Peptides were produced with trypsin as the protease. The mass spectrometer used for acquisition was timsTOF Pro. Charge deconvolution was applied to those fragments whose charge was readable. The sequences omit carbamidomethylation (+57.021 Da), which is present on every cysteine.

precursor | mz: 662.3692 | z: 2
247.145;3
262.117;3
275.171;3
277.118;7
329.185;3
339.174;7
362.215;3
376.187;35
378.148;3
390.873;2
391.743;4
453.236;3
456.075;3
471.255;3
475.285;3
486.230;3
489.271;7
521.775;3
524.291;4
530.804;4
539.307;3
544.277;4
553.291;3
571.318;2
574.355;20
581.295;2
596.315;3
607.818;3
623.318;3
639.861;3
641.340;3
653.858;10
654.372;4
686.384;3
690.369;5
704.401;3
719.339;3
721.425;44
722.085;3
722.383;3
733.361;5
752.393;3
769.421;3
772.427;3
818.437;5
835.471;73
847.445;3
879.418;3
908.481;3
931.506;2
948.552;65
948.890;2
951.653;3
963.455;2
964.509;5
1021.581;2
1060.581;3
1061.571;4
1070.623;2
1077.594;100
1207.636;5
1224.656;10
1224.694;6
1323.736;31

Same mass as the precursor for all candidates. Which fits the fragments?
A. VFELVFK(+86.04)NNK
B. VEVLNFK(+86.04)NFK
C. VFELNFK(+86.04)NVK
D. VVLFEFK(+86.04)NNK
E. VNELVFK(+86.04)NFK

C fits best. Matched b and y ions per candidate: 8 for A, 2 for B, 10 for C, 1 for D and 2 for E.

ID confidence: highly likely
Fragment ions:
  1077.594 y8
  835.471 y6
  948.552 y7
  721.425 y5
  376.187 b3
  1323.736 parent
  574.355 y4
  1224.656 y9
  653.858 parent-NH3++
  277.118 internal FE
  489.271 b4
  733.361 b6-NH3
  964.509 b7
  818.437 y6-NH3
  1207.636 y9-NH3
  247.145 b2
  704.401 y5-NH3
  329.185 internal K(+86.04)N
  262.117 internal NF
  471.255 b4-H2O